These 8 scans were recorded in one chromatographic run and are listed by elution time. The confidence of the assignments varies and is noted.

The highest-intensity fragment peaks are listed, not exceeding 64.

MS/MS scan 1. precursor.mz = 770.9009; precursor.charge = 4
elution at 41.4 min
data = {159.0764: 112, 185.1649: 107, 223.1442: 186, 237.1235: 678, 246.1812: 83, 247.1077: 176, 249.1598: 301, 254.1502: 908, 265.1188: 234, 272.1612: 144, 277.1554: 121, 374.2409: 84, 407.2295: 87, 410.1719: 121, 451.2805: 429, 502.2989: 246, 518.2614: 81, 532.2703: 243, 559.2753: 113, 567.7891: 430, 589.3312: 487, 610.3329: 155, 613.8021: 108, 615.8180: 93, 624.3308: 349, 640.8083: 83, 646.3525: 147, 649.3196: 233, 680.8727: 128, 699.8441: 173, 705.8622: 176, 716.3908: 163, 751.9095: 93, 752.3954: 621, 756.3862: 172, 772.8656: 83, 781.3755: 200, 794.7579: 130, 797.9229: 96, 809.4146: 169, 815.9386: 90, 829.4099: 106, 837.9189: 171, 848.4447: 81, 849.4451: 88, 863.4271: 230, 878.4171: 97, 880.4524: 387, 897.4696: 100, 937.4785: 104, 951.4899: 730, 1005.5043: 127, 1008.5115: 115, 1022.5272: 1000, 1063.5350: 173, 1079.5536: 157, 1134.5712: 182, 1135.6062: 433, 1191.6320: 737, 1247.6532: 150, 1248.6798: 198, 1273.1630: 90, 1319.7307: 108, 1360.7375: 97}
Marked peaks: 246.1812 is y2 +VK, 374.2409 is y3 +Q, 223.1442 is y4++ +A, 502.2989 is y5 +G, 589.3312 is y6 +S, 752.3954 is y7 +Y, 880.4524 is y8 +Q, 951.4899 is y9 +A, 1022.5272 is y10 +A, 1135.6062 is y11 +I, 1319.7307 is y13 +AL, 1191.6320 is y21++, 794.7579 is y21+++, 1273.1630 is y22++ +Y, 159.0764 is b2 +GT, 272.1612 is b3 +L, 863.4271 is y8-NH3, 1005.5043 is y10-NH3, 254.1502 is b3-H2O, 518.2614 is b5-H2O, 237.1235 is int YT-CO, 247.1077 is int YT-H2O, 249.1598 is int LY-CO, 265.1188 is int YT, 277.1554 is int LY
Best hit: GTLYTYPENFRAYK[+57.0215]ALIAAQYSGAQVK
Probability: 0.60
Could also be: GTLYTYPE[+57.0215]NFRAYKALIAAQYSGAQVK [0.10]; another sequence or form [0.30]
The peaks do not settle the modification site.

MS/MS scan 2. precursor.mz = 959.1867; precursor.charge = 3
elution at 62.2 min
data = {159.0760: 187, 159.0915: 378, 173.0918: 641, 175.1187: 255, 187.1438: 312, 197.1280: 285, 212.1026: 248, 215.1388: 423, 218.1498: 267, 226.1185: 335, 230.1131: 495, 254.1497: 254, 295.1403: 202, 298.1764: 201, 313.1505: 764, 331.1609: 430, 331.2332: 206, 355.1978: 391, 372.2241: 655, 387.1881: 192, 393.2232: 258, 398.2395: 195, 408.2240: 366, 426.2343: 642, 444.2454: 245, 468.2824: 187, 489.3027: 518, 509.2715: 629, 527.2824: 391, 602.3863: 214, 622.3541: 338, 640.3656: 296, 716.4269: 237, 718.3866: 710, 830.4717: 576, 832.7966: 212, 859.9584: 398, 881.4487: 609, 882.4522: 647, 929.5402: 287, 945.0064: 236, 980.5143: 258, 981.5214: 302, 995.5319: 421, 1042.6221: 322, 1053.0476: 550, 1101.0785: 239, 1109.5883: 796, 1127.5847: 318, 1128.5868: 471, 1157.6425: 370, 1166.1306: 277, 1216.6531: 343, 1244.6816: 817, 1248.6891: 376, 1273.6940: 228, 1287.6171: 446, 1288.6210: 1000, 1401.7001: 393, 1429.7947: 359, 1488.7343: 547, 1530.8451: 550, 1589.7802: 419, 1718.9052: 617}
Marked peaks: 218.1498 is y2 +AK, 331.2332 is y3 +I, 489.3027 is y5 +GT, 602.3863 is y6 +L, 716.4269 is y7 +N, 830.4717 is y8 +N, 929.5402 is y9 +V, 1042.6221 is y10 +L, 1244.6816 is y12 +SD, 1429.7947 is y13 +K[+57.0215], 1530.8451 is y14 +T, 945.0064 is y18++, 995.5319 is y19++ +T, 1053.0476 is y20++ +D, 1109.5883 is y21++ +I, 1166.1306 is y22++ +I, 1216.6531 is y23++ +T, 173.0918 is b2 +TA, 230.1131 is b3 +G, 331.1609 is b4 +T, 444.2454 is b5 +L, 1157.6425 is b12, 1718.9052 is b17, 859.9584 is b17++, 1101.0785 is y21-NH3++, 212.1026 is b3-H2O, 313.1505 is b4-H2O, 426.2343 is b5-H2O, 527.2824 is b6-H2O, 640.3656 is b7-H2O, 1128.5868 is b22-H2O++, 159.0760 is int GT, 187.1438 is int TL-CO, 197.1280 is int TL-H2O, 215.1388 is int TL, 387.1881 is int IDTG
Best hit: TAGTLTIIDTGIGMTK[+57.0215]SDLVNNLGTIAK
Probability: 0.90

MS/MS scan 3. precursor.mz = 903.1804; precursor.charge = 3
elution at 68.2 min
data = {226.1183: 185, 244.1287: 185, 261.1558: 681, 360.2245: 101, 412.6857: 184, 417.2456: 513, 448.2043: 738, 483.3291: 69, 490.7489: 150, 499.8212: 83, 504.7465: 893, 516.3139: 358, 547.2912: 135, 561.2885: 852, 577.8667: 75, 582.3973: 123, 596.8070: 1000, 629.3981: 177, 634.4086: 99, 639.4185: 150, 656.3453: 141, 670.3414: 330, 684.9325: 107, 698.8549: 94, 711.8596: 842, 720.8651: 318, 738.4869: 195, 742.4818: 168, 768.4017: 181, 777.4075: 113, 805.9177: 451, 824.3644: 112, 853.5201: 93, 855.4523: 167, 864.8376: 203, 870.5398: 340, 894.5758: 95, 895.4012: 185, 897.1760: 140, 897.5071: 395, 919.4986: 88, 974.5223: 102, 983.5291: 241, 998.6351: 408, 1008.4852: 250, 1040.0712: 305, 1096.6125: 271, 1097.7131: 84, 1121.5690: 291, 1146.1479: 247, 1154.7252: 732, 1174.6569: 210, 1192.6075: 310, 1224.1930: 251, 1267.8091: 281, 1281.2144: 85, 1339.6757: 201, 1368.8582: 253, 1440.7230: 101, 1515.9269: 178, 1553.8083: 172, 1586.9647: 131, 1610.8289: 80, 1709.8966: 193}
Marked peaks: 261.1558 is y2 +NK, 360.2245 is y3 +V, 417.2456 is y4 +G, 516.3139 is y5 +V, 629.3981 is y6 +I, 742.4818 is y7 +L, 870.5398 is y8 +Q, 998.6351 is y9 +K, 499.8212 is y9++, 1097.7131 is y10 +V, 1154.7252 is y11 +G, 577.8667 is y11++, 1267.8091 is y12 +L, 634.4086 is y12++, 1368.8582 is y13 +T, 684.9325 is y13++, 1515.9269 is y14 +F, 1586.9647 is y15 +A, 864.8376 is y24+++, 824.3644 is b7, 412.6857 is b7++, 895.4012 is b8 +A, 448.2043 is b8++, 1008.4852 is b9 +L, 504.7465 is b9++, 1121.5690 is b10 +L, 561.2885 is b10++, 1192.6075 is b11 +A, 596.8070 is b11++, 1339.6757 is b12 +F, 670.3414 is b12++, 1440.7230 is b13 +T, 720.8651 is b13++, 1553.8083 is b14 +L, 777.4075 is b14++, 1610.8289 is b15 +G, 805.9177 is b15++, 1709.8966 is b16 +V, 855.4523 is b16++, 919.4986 is b17++ +K, 983.5291 is b18++ +Q, 1040.0712 is b19++ +L, 1096.6125 is b20++ +I, 1146.1479 is b21++ +V, 1174.6569 is b22++ +G, 1224.1930 is b23++ +V, 1281.2144 is b24++ +N, 244.1287 is y2-NH3, 853.5201 is y8-NH3, 711.8596 is b13-H2O++, 768.4017 is b14-H2O++, 974.5223 is b18-H2O++, 897.1760 is precursor-H2O+++, 897.5071 is precursor-NH3+++, 483.3291 is int KQLI
Best hit: N[+0.9840]GQTREHALLAFTLGVKQLIVGVNK
Probability: 0.75
Could also be: NGQ[+0.9840]TREHALLAFTLGVKQLIVGVNK [0.15]
The peaks do not settle the modification site.

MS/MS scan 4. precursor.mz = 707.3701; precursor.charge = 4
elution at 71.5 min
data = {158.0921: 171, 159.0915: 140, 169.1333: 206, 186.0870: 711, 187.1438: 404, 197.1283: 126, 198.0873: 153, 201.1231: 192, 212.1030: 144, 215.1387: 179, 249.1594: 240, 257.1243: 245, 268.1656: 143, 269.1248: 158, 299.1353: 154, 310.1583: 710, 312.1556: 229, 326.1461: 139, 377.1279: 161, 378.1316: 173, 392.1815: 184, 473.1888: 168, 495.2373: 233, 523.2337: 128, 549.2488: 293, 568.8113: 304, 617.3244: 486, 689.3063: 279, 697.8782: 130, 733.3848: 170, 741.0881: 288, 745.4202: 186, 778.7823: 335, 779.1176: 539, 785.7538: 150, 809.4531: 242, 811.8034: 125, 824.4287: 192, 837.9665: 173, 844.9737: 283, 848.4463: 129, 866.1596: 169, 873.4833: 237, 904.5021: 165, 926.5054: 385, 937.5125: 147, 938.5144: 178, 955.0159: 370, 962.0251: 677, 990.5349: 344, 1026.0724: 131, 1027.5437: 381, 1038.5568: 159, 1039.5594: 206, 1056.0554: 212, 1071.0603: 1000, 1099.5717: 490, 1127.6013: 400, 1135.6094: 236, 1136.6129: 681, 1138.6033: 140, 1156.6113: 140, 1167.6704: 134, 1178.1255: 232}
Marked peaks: none
Best hit: none found

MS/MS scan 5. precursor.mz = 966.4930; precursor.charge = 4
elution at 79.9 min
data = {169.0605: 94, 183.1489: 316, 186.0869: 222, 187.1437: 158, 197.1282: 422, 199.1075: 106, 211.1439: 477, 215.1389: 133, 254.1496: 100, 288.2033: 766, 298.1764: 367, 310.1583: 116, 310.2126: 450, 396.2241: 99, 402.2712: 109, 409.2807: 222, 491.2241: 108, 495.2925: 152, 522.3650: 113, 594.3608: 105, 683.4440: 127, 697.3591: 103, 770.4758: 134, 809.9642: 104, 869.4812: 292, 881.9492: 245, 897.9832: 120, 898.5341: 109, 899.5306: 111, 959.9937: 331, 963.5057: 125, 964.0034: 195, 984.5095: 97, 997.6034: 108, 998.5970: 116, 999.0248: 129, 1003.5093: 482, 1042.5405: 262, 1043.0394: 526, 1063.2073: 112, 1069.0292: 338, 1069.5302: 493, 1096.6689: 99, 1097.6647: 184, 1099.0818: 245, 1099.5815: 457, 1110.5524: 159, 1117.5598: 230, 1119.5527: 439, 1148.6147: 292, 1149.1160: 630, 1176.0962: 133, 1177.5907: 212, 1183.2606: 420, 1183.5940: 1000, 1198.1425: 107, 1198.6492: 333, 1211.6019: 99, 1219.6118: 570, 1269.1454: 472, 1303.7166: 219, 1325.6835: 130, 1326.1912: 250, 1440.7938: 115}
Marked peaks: 288.2033 is y2 +LR, 984.5095 is y9, 881.9492 is y15++, 959.9937 is y17++ +GV, 1003.5093 is y18++ +S, 1069.0292 is y19++ +M, 1119.5527 is y20++ +T, 1176.0962 is y21++ +L, 1219.6118 is y22++ +S, 1269.1454 is y23++ +V, 1325.6835 is y24++ +L, 1183.2606 is y32+++, 215.1389 is b2 +LT, 1110.5524 is y20-H2O++, 197.1282 is b2-H2O, 298.1764 is b3-H2O, 187.1437 is a2, 1069.5302 is y19++ 13C, 1183.5940 is y32+++ 13C, 1326.1912 is y24++ 13C
Best hit: LTTPTYGDLNHLVSLTMSGVTTC[+57.0215]LRFPGQ[+0.9840]LNADLR
Probability: 0.50
Could also be: LTTPTYGDLNHLVSLTMSGVTTC[+57.0215]LRFPGQLN[+0.9840]ADLR [0.35]; another sequence or form [0.15]
The peaks do not settle the modification site.

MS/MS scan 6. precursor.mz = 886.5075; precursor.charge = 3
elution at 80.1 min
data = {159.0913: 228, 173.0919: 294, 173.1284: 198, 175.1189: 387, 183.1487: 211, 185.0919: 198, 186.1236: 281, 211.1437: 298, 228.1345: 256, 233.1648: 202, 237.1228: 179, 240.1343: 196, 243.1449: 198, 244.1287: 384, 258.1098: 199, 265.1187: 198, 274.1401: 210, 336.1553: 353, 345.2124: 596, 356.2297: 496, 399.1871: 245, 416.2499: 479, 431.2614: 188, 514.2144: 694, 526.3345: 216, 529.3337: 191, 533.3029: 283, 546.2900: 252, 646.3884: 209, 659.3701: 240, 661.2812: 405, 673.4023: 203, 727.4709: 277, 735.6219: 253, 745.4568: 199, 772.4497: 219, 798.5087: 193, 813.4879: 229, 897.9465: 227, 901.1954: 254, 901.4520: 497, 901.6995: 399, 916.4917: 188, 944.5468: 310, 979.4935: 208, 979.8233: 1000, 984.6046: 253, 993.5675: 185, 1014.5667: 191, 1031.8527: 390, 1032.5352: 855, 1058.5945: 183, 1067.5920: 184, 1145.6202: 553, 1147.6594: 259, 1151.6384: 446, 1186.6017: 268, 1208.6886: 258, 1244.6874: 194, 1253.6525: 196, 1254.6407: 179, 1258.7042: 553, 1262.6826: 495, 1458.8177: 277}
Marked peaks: 431.2614 is y4, 546.2900 is y5 +N[+0.9840], 659.3701 is y6 +I, 772.4497 is y7 +L, 1032.5352 is y9 +ME, 1145.6202 is y10 +I, 1258.7042 is y11 +L, 1458.8177 is y13 +TV, 1151.6384 is y23++, 243.1449 is b3 +GGK, 356.2297 is b4 +I, 526.3345 is b6 +GL, 673.4023 is b7 +F, 1014.5667 is b12, 813.4879 is b18++, 228.1345 is int AGV
Best hit: GGKIGLFGGAGVGKTVLIMELIN[+0.9840]NVAK
Probability: 0.90
Could also be: GGKIGLFGGAGVGKTVLIMELINN[+0.9840]VAK [0.05]
The peaks do not settle the modification site.

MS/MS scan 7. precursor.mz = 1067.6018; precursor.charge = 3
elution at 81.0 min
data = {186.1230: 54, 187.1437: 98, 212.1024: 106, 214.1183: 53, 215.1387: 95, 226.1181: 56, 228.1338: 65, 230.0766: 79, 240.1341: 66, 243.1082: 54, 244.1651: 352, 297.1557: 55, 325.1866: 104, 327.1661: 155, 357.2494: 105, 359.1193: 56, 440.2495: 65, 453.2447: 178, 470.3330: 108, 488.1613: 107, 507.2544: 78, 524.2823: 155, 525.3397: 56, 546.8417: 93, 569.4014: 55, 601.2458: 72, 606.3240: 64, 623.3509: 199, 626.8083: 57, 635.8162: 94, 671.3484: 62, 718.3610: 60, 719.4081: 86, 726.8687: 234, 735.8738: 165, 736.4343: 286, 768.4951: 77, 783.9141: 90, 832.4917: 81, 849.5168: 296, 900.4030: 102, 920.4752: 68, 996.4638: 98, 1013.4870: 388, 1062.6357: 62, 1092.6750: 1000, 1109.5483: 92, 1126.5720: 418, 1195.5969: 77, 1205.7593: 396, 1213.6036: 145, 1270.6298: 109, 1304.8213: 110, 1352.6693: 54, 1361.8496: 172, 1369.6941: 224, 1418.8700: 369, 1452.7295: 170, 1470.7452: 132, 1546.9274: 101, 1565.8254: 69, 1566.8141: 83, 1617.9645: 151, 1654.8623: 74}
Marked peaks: 244.1651 is y2 +PK, 357.2494 is y3 +L, 470.3330 is y4 +L, 569.4014 is y5 +V, 768.4951 is y7 +QA, 1092.6750 is y10 +PNI, 546.8417 is y10++, 1205.7593 is y11 +L, 1304.8213 is y12 +V, 1361.8496 is y13 +G, 1418.8700 is y14 +G, 1546.9274 is y15 +Q, 1617.9645 is y16 +A, 230.0766 is b2 +ND, 359.1193 is b3 +E, 488.1613 is b4 +E, 601.2458 is b5 +L, 900.4030 is b7 +NK[+57.0215], 1013.4870 is b8 +L, 1126.5720 is b9 +L, 1213.6036 is b10 +S, 1270.6298 is b11 +G, 635.8162 is b11++, 1369.6941 is b12 +V, 1470.7452 is b13 +T, 735.8738 is b13++, 1654.8623 is b15 +IA, 920.4752 is b17++ +QG, 996.4638 is b8-NH3, 1109.5483 is b9-NH3, 1195.5969 is b10-H2O, 626.8083 is b11-H2O++, 1352.6693 is b12-NH3, 1452.7295 is b13-H2O, 726.8687 is b13-H2O++, 1565.8254 is b14-H2O, 187.1437 is int TI-CO, 212.1024 is int PN, 214.1183 is int GGV, 215.1387 is int TI, 228.1338 is int LN, 243.1082 is int QGG, 325.1866 is int LPN, 453.2447 is int PNIQ, 524.2823 is int PNIQA, 623.3509 is int PNIQAV
Best hit: NDEELNK[+57.0215]LLSGVTIAQGGVLPNIQAVLLPK
Probability: 0.75
Could also be: another sequence or form [0.25]

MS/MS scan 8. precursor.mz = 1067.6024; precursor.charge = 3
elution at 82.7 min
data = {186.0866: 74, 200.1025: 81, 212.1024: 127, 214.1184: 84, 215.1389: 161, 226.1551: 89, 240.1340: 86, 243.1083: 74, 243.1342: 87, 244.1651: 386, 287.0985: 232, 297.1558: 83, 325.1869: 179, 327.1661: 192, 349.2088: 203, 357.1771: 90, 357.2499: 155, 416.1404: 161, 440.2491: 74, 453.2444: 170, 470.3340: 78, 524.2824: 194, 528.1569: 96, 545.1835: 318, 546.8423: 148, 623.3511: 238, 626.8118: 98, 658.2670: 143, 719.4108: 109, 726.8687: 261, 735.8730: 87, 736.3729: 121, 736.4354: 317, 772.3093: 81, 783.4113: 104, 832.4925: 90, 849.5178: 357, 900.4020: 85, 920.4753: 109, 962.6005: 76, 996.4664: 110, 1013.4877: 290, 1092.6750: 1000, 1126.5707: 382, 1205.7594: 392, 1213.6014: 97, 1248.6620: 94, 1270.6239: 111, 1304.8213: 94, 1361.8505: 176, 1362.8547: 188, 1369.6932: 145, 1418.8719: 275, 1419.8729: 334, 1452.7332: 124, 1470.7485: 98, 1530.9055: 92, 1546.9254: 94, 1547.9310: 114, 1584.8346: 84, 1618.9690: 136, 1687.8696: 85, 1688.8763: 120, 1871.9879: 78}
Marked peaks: 244.1651 is y2 +PK, 357.2499 is y3 +L, 470.3340 is y4 +L, 1092.6750 is y10, 546.8423 is y10++, 1205.7594 is y11 +L, 1304.8213 is y12 +V, 1361.8505 is y13 +G, 1418.8719 is y14 +G, 1546.9254 is y15 +Q, 287.0985 is b2 +[+57.0215]-ND, 416.1404 is b3 +E, 545.1835 is b4 +E, 658.2670 is b5 +L, 772.3093 is b6 +N, 900.4020 is b7 +K, 1013.4877 is b8 +L, 1126.5707 is b9 +L, 1213.6014 is b10 +S, 1270.6239 is b11 +G, 1369.6932 is b12 +V, 1470.7485 is b13 +T, 735.8730 is b13++, 920.4753 is b17++, 226.1551 is y2-H2O, 528.1569 is b4-NH3, 996.4664 is b8-NH3, 626.8118 is b11-H2O++, 1452.7332 is b13-H2O, 726.8687 is b13-H2O++, 783.4113 is b14-H2O++, 186.0866 is int QG, 200.1025 is int AQ, 212.1024 is int PN, 214.1184 is int GGV, 215.1389 is int TI, 243.1083 is int QGG, 243.1342 is int EL, 325.1869 is int LPN, 357.1771 is int ELN, 453.2444 is int PNIQ, 524.2824 is int PNIQA, 623.3511 is int PNIQAV, 736.3729 is b13++ 13C, 1362.8547 is y13 13C, 1419.8729 is y14 13C, 1547.9310 is y15 13C
Best hit: [+57.0215]-NDEELNKLLSGVTIAQGGVLPNIQAVLLPK
Probability: 0.65
Could also be: another sequence or form [0.35]

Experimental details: The sample comes from Drosophila melanogaster. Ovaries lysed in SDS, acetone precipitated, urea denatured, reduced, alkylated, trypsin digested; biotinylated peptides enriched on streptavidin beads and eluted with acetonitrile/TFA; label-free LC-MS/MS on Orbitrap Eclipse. Recorded for this sample: material: ovary; genotype: transgenic Zucchini-TurboID; treatment: bait: Zucchini-TurboID; extract: streptavidin-enriched biotinylated peptides. Protein digestion was performed with trypsin. Instrument: Orbitrap Eclipse; fragmentation: HCD.